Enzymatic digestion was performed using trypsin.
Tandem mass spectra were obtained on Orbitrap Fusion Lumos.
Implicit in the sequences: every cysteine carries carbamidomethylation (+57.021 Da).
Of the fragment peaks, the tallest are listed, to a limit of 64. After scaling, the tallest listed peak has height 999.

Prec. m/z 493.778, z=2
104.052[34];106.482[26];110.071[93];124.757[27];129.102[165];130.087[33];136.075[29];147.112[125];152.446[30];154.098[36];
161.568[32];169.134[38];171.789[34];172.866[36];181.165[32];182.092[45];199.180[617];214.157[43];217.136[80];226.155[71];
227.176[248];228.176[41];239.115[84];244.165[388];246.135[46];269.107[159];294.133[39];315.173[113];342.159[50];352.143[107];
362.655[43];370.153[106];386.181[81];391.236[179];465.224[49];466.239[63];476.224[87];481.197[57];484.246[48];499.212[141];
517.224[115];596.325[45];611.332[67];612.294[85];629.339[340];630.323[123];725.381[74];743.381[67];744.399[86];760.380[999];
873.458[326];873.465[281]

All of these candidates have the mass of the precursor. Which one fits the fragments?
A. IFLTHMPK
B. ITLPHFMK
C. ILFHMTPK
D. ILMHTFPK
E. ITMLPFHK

D, i.e. ILMHTFPK. Matched b and y ion counts: 4 for A, 2 for B, 6 for C, 10 for D and 2 for E.

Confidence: secure, 99%
Ions assigned: y(6) 760.38, a(2) 199.18, y(2) 244.17, y(5) 629.34, y(7) 873.47, b(2) 227.18, y(3) 391.24, y(1)-H2O 129.10, int MH 269.11, y(1) 147.11, int MHTF 517.22, y(5)(2+) 315.17, int MHT-H2O 352.14, int MHT 370.15, imm(H) 110.07, int HT 239.12, int HTF 386.18, b(6)-H2O 725.38, y(2)-H2O 226.16, y(5)-H2O 611.33, b(6) 743.38, b(5) 596.33, imm(M) 104.05, y(1)-NH3 130.09